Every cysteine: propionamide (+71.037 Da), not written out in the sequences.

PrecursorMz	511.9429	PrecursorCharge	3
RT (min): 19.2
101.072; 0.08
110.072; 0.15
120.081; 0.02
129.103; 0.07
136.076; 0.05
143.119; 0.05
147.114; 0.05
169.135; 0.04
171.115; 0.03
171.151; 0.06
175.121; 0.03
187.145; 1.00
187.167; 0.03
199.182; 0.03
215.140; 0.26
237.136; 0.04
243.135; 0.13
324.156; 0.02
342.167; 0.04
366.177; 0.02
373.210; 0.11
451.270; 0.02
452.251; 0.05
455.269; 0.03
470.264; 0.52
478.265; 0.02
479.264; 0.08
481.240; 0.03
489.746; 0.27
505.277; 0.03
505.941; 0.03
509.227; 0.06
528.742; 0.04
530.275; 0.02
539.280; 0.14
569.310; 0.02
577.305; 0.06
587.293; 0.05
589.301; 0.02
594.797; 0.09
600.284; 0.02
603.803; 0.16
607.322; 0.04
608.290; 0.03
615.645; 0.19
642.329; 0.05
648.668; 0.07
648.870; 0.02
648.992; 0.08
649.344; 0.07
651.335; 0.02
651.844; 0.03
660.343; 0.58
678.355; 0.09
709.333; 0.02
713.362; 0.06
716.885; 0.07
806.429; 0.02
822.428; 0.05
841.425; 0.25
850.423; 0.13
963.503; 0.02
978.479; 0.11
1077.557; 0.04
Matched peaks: 147.114: y1 +K, 373.210: y3 +PE, 470.264: y4 +P, 607.322: y5 +H, 678.355: y6 +A, 841.425: y7 +Y, 978.479: y8 +H, 489.746: y8^2+, 1077.557: y9 +V, 539.280: y9^2+, 603.803: y10^2+ +E, 660.343: y11^2+ +L, 716.885: y12^2+ +L, 215.140: b2 +TL, 129.103: y1-18, 452.251: y4-18, 530.275: y9-18^2+, 594.797: y10-18^2+, 651.335: y11-18^2+, 187.145: a2, 505.941: p-18^3+, 237.136: internal VH, 243.135: internal LE, 324.156: internal PPE, 366.177: internal EVH, 479.264: internal LEVH, 509.227: internal HYAH, 110.072: imm. H, 136.076: imm. Y
First choice: TLLEVHYAHPPEK
Est. probability: 0.99
Mods: none
Calculated monoisotopic mass: 1532.7987 Da
Intensity explained: 74%
Bond coverage: 11 of 12
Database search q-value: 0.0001
Measured neutral mass: 1532.807 Da
Residues the ladder does not order: P11-E12

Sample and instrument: Sampled organism(s): Desulfofundulus sp. TPOSR. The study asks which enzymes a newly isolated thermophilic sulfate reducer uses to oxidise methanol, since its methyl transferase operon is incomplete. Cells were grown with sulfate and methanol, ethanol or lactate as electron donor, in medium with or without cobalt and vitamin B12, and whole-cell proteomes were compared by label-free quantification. Sample conditions: strain: TPOSR (DSM 110707); genome: GCF_011393055.1; material: cells; treatment: lactate (20 mM) as electron donor; time: mid-exponential phase. Digestion enzyme: trypsin. MS2 spectra: HCD, acquired on Orbitrap Exploris 480.